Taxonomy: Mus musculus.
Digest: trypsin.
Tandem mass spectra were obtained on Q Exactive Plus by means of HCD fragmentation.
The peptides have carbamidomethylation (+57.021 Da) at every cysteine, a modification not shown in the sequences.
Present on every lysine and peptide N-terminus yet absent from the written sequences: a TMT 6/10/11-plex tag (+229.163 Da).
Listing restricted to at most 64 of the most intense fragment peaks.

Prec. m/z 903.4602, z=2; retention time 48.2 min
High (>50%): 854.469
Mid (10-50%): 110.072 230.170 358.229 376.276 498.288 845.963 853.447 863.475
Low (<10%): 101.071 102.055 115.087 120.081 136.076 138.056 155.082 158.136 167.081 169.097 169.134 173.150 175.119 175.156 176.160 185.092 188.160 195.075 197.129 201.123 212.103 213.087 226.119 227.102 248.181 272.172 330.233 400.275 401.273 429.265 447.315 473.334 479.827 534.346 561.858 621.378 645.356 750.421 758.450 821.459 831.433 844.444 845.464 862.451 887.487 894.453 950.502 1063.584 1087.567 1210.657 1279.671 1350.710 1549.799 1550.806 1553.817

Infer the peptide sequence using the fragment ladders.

The precursor ion (m/z 903.4602, charge 2+) has a neutral mass of 1804.906 Da.

The y-ion series, read from the C-terminus, with a start of 19.018 (water plus a proton):
y1 376.276: +357.258 = K(+229.16)
y2 447.315: +71.039 = A
y3 534.346: +87.031 = S
y4 621.378: +87.032 = S
y5 750.421: +129.043 = E
y6 821.459: +71.038 = A
y7 950.502: +129.043 = E
y8 1063.584: +113.082 = L/I
y9 1210.657: +147.073 = F
Gap from the last y ion to MH+: 595.26 = an unread stretch

Series: b; read from: N-terminus; start: a proton (1.007):
b1 358.229: +357.222 = Q with the terminal +229.16
b2 429.265: +71.036 = A

Between the cleavages of b 429.265 and y 1210.657, by the precursor mass: 167.00 = S(+79.97)

Assigned peptide QAS[Phospho]FLEAESSAK, theoretical mass 1804.901 Da. The steps do not tell L from I, so the letters chosen there are not shown by the ladders.

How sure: confident, 99%
Labelled peaks: 376.276 [y1], 447.315 [y2], 534.346 [y3], 621.378 [y4], 750.421 [y5], 821.459 [y6], 950.502 [y7], 1063.584 [y8], 1210.657 [y9], 358.229 [b1], 429.265 [b2], 1279.671 [y10-H3PO4], 1350.710 [y11-H3PO4], 498.288 [b3-H3PO4], 645.356 [b4-H3PO4], 887.487 [b6-H3PO4], 1087.567 [b8-H3PO4], 330.233 [a1], 401.273 [a2], 854.469 [prec-H3PO4 2+], 894.453 [prec-H2O 2+], 101.071 [Q immonium], 102.055 [E immonium], 120.081 [F immonium], 230.170 [cleaved tag]